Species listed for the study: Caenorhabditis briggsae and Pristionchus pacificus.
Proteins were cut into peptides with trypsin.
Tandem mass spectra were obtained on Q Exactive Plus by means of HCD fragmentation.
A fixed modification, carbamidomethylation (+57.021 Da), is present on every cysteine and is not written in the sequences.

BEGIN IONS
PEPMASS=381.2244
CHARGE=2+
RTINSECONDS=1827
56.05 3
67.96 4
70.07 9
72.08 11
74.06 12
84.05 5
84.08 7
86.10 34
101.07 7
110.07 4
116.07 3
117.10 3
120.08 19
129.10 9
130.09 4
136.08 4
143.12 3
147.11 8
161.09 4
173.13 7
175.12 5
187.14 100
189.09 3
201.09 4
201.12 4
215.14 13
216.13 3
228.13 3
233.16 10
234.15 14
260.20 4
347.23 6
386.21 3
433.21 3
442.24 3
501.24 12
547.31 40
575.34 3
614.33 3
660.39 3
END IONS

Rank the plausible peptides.
- TIAEISK, probability 0.98

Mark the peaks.
187.14 a2
547.31 y5
86.10 immonium L/I
234.15 y2
215.14 b2
74.06 a1
129.10 y1-H2O
147.11 y1
173.13 IS-CO internal
84.08 immonium K-NH3
347.23 y3
84.05 immonium E-H2O
201.12 IS internal
201.09 AE internal
130.09 y1-NH3
216.13 y2-H2O
660.39 y6